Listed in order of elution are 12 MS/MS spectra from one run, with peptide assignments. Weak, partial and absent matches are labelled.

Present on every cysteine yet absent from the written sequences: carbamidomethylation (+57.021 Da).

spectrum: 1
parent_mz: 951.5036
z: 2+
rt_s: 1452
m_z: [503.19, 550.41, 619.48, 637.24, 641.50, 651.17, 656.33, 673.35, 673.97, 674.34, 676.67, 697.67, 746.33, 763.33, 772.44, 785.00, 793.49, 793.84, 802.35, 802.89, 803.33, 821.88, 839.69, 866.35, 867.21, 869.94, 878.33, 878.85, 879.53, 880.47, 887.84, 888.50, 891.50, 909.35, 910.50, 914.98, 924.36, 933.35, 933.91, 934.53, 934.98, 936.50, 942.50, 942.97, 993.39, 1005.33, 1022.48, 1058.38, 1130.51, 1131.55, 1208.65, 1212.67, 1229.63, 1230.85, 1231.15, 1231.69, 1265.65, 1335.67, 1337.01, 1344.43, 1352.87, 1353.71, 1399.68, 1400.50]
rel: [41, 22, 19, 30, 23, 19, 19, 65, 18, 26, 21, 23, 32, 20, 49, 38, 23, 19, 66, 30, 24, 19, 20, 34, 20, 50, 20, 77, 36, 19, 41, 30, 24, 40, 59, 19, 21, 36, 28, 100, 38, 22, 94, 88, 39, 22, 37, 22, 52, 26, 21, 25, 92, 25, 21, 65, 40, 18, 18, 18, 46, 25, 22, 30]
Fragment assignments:
mz,ion
503.19,y5
673.35,y7
772.44,y8
909.35,y9
1022.48,y10
1208.65,y12
1265.65,y13
802.35,y17²⁺
866.35,y18²⁺
550.41,b6
637.24,b7
993.39,b11
1130.51,b12
1229.63,b13
1399.68,b15
656.33,y7-NH3
891.50,y9-H2O
1335.67,y14-NH3
1212.67,b13-NH3
942.50,precursor-H2O²⁺
1131.55,b12 M+1
Top candidate: GLKGGHSGGEIHVGLGNANK
Assignment confidence: 99%
Precursor mass error: +3.1 ppm

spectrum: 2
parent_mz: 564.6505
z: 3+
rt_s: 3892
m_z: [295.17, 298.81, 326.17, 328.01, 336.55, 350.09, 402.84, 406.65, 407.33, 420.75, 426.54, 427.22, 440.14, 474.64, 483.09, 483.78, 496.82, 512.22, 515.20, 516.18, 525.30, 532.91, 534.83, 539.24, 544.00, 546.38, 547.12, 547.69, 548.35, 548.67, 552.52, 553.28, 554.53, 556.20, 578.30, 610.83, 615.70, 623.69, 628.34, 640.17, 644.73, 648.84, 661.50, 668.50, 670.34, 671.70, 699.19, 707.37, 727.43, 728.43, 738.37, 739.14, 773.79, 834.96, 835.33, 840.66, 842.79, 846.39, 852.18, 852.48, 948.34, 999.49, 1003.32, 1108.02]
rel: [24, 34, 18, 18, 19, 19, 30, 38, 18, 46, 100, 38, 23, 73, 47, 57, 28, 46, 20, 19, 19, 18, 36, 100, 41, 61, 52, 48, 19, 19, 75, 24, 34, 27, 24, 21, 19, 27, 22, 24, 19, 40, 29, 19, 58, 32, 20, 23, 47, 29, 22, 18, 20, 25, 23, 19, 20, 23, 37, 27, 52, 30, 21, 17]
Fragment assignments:
mz,ion
578.30,y6
738.37,y7
852.48,y8
426.54,y8²⁺
483.09,y9²⁺
532.91,y10²⁺
515.20,b5
628.34,b6
727.43,b7
840.66,b8
420.75,b8²⁺
773.79,b15²⁺
728.43,b7 M+1
Top candidate: SSKLVLVLNCGSSSLK
Assignment confidence: 90%
Precursor mass error: +0.5 ppm

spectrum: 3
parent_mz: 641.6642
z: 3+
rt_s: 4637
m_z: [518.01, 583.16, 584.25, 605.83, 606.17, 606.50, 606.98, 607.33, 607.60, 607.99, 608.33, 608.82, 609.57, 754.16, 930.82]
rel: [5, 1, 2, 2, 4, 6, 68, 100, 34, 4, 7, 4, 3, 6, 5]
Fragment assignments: none
Top candidate: unassigned

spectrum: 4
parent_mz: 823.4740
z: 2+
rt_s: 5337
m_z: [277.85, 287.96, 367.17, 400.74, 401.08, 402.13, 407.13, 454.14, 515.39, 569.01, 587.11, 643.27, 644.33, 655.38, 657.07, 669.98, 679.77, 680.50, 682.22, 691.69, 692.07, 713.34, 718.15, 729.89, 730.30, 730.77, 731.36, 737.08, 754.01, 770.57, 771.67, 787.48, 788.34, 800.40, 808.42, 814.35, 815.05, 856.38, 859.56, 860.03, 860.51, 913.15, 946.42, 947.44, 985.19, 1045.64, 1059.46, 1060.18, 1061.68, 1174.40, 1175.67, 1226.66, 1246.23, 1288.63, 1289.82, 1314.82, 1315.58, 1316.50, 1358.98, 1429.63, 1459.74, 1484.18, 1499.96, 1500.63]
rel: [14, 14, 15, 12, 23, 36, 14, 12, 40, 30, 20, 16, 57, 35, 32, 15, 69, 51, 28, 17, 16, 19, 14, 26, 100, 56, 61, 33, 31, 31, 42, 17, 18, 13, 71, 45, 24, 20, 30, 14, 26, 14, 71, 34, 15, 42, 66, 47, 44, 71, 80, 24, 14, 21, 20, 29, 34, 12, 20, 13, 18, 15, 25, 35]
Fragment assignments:
mz,ion
402.13,y4
515.39,y5
643.27,y6
946.42,y9
1059.46,y10
1174.40,y11
644.33,y12²⁺
679.77,y13²⁺
1459.74,y14
730.30,y14²⁺
287.96,b3
587.11,b6
1315.58,b13
454.14,b5-H2O
682.22,b7-H2O
856.38,b9-H2O
814.35,precursor-H2O²⁺
947.44,y9 M+1
1316.50,b13 M+1
Top candidate: SVTAIDISSEKLALAK
Assignment confidence: 99%
Precursor mass error: +2.2 ppm

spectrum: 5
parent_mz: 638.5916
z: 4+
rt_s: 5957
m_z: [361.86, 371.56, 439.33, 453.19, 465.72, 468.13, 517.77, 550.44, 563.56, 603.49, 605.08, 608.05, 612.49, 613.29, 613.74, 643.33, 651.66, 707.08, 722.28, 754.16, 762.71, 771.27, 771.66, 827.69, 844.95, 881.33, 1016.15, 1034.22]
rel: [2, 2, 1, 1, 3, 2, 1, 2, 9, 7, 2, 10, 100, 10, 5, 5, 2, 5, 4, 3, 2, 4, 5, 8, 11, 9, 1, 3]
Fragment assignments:
mz,ion
612.49,y10²⁺ or y16-H2O³⁺
Top candidate: AQGVQLTAKLGYPITDDLDIYTR
Assignment confidence: 60%
Not ruled out: something unlisted - 40%

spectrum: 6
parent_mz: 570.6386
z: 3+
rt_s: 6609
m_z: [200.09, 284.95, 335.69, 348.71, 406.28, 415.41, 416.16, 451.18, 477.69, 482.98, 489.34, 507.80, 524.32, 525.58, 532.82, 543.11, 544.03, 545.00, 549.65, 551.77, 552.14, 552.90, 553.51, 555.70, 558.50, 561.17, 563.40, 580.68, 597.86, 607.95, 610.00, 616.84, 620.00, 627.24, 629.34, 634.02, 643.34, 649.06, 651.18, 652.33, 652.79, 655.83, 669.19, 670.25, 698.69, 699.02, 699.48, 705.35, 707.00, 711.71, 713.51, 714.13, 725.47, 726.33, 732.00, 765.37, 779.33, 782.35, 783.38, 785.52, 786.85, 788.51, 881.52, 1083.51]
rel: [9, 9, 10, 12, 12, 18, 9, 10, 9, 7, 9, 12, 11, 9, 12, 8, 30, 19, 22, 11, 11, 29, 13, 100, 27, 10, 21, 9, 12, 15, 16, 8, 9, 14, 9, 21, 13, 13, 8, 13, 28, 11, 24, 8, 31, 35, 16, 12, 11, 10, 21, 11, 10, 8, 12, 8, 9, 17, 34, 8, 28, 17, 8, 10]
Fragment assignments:
mz,ion
669.19,y5
782.35,y6
881.52,y7
1083.51,y9
713.51,y12²⁺
786.85,y13²⁺
284.95,b2
627.24,b5
714.13,b6
415.41,b7²⁺
725.47,b12²⁺
406.28,b7-H2O²⁺
670.25,y5 M+1
Top candidate: HFTLKSDVLFNFNK
Assignment confidence: 99%
Precursor mass error: +0.2 ppm

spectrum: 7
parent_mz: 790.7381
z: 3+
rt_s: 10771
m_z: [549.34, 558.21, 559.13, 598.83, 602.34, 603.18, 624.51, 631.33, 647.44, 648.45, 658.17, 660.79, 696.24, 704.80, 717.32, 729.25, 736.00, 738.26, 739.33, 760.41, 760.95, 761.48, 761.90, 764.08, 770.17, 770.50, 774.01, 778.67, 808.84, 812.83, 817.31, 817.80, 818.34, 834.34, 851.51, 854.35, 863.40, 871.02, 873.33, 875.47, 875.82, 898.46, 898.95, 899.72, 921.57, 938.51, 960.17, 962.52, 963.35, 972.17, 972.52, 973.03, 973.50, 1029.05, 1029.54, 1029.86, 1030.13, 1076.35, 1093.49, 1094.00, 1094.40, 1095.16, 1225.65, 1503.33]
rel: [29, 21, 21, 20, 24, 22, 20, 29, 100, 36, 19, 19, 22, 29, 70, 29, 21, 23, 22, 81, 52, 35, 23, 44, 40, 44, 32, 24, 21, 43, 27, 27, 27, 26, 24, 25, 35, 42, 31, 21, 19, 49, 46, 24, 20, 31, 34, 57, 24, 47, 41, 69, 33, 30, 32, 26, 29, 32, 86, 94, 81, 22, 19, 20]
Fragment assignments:
mz,ion
647.44,y5
760.41,y6
875.47,y7
962.52,y8
602.34,y10²⁺
898.46,y15²⁺
1093.49,y18²⁺
729.25,y18³⁺
738.26,b6
851.51,b7
938.51,b8
704.80,b12²⁺
558.21,b5-NH3
834.34,b7-NH3
648.45,y5 M+1
963.35,y8 M+1
Top candidate: AIENFYISNNKISDIPEFVR selected as M+1
Assignment confidence: 90%

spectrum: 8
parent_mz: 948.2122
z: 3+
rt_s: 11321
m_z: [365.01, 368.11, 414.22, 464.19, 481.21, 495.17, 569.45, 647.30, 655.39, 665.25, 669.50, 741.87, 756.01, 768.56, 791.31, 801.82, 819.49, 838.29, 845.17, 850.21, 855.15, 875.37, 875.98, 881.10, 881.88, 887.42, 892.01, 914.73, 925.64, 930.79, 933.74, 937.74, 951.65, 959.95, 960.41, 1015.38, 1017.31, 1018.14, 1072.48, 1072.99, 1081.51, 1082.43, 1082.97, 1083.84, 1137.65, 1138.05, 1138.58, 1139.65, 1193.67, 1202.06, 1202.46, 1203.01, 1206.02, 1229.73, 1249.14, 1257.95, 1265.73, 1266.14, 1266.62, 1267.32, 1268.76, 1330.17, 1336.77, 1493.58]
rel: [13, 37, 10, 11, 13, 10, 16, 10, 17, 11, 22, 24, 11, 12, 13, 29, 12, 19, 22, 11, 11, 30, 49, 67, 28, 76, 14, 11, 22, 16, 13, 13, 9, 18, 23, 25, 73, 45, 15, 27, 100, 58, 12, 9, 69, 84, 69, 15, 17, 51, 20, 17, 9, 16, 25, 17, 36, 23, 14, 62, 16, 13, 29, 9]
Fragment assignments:
mz,ion
669.50,y6
768.56,y7
1267.32,y12
959.95,y18²⁺
1081.51,y20²⁺
1138.05,y21²⁺
1202.06,y22²⁺
1265.73,y23²⁺
1330.17,y24²⁺
665.25,b6-NH3
Top candidate: AIQQQIENPLAQQILSGELVPGKVIR
Assignment confidence: 90%
Precursor mass error: +2.5 ppm

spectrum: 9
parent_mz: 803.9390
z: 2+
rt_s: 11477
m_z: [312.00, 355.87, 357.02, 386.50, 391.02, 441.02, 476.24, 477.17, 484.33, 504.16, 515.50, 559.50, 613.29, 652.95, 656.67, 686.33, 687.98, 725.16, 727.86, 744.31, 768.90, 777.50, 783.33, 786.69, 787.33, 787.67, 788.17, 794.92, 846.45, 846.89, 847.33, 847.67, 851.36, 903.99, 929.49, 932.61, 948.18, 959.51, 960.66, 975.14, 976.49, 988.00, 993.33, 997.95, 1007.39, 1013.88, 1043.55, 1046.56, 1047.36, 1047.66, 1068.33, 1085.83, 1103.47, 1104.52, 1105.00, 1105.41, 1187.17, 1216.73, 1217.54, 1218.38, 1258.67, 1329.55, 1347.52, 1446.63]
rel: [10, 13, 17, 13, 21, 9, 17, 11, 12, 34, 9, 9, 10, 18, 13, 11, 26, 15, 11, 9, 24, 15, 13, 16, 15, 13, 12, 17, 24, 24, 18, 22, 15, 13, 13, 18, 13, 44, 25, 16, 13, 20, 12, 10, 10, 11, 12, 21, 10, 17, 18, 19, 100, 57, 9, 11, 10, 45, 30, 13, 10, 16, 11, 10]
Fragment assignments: none
Top candidate: unknown

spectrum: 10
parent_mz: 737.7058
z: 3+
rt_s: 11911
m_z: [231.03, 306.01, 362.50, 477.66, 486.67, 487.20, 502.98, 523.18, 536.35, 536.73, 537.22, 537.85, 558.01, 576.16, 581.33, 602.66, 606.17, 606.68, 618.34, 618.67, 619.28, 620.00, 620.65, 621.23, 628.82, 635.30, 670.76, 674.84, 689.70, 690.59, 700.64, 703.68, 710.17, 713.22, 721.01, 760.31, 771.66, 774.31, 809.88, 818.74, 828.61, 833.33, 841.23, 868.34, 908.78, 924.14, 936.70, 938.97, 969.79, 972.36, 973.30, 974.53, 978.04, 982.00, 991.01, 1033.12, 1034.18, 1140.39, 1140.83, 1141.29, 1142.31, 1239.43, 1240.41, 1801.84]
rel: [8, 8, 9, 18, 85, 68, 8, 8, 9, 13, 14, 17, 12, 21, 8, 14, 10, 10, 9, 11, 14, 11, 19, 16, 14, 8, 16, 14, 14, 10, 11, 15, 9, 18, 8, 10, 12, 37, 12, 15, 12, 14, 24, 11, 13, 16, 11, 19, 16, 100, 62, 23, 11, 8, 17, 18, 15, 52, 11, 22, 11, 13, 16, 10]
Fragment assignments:
mz,ion
576.16,y5
972.36,y9
486.67,y9²⁺
536.73,y10²⁺
868.34,y17²⁺
635.30,b6
1140.39,b11
1239.43,b12
620.65,b12²⁺
818.74,b16²⁺
1033.12,b20²⁺
760.31,y7 or y14²⁺
973.30,y9 M+1
Top candidate: YAEIASGDLGYVPDALGCVLK
Assignment confidence: 90%
Precursor mass error: +1.2 ppm

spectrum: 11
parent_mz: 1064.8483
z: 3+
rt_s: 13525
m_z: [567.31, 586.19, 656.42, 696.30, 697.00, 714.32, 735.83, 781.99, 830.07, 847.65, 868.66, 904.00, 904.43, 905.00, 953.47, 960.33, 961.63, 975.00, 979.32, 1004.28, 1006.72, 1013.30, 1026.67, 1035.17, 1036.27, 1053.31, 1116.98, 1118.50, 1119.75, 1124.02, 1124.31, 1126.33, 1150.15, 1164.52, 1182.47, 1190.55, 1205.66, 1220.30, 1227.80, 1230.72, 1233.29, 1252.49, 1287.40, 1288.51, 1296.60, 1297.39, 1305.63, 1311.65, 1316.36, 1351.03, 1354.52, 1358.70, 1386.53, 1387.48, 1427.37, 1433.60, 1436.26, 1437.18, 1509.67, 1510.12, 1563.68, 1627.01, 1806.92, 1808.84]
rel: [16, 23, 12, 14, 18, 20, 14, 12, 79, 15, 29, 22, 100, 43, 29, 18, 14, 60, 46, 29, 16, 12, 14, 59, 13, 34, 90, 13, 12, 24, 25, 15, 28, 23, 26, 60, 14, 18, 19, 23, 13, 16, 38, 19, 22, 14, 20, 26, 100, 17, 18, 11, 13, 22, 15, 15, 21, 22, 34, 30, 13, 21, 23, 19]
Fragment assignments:
mz,ion
1124.31,y8
1287.40,y9
1386.53,y10
1164.52,y20²⁺
1351.03,y23²⁺
847.65,b17²⁺
1806.92,b18
904.43,b18²⁺
953.47,b19²⁺
1035.17,b20²⁺
1116.98,b21²⁺
1190.55,b22²⁺
1436.26,b26²⁺
1509.67,b27²⁺
781.99,b16-H2O²⁺
1288.51,y9 M+1
Top candidate: ALYSGM[Oxidation]LNASGGVIDDLIVYYFTEDFFR
Assignment confidence: 60%
Not ruled out: something unlisted - 40%

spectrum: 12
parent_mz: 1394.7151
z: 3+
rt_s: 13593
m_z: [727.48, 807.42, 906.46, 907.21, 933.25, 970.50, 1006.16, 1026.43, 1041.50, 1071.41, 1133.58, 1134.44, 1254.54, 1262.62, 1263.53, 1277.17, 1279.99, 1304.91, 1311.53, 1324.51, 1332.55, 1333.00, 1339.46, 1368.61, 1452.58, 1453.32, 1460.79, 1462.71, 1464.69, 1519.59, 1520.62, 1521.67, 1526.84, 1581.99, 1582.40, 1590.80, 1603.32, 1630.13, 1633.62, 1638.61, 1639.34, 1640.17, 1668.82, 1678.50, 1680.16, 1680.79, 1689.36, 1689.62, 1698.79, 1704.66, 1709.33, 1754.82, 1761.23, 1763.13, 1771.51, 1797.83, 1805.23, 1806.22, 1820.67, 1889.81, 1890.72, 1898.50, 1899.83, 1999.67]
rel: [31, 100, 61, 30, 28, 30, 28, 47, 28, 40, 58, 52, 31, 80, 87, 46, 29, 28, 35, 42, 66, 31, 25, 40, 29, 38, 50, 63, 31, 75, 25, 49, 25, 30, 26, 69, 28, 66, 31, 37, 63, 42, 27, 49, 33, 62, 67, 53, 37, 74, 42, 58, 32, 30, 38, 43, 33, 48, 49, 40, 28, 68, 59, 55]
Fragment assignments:
mz,ion
807.42,y6
906.46,y7
1133.58,y9
1262.62,y10
1462.71,y12
1590.80,y14
1521.67,y27²⁺
1332.55,b23²⁺
1460.79,b26²⁺
1638.61,b29²⁺
1805.23,b32²⁺
1898.50,b33²⁺
1041.50,y28-H2O³⁺ or y28-NH3³⁺
1134.44,y9 M+1
Top candidate: LFNDDYFQPLRDELAVVAEELNAGSIEQVVYAWVLR
Assignment confidence: 90%
Precursor mass error: +3.0 ppm

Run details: The sample is from Escherichia coli. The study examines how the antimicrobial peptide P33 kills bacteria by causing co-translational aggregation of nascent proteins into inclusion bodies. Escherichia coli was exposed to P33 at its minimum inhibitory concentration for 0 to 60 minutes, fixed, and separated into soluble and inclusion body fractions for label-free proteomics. Recorded for this sample: material: cells. Enzyme: trypsin. Instrument used: LTQ Orbitrap Elite. Fragment tolerance: 0.5 m/z.